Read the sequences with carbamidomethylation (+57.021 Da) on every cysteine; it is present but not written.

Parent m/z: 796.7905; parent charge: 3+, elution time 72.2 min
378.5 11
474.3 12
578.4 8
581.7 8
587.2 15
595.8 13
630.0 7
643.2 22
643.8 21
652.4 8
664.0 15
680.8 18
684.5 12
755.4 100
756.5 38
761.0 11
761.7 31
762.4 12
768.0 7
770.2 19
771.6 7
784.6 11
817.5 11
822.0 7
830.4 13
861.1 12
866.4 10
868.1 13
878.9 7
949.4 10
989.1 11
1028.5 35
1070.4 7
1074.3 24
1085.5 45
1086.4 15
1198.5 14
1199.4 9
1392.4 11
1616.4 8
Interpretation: QLGLKQPTPVQLGCIPAILEGR (99%)
Mods: only the fixed ones
Precursor error: +5.8 ppm
Bond coverage: 12 of 21
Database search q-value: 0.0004
Protein's organism: Homo sapiens
Neutral mass: 2387.350 Da
Fragment matches:
378.5 → y7(2+)
474.3 → y4
587.2 → y5
595.8 → b11(2+)
643.8 → b12-17(2+) or b12-18(2+)
652.4 → b12(2+)
664.0 → y12(2+)
680.8 → b13(2+)
755.4 → y7
756.5 → y7 13C
761.0 → b14(2+)
761.7 → y14(2+)
817.5 → b15(2+)
861.1 → y16(2+)
866.4 → b8
949.4 → b18-18(2+) or b18-17(2+)
989.1 → y18(2+)
1028.5 → y9
1074.3 → y20(2+)
1085.5 → y10
1086.4 → y10 13C
1198.5 → y11
1199.4 → y11 13C

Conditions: Sample from Homo sapiens. Experimental condition: material: cultured cells; health: colorectal cancer; mixed cell lines: SW480 (non-metastatic) and SW620 (metastatic). The digesting enzyme was trypsin. For these measurements the instrument was LTQ Orbitrap Velos. MS2 resolution: low (0.5 m/z tolerance).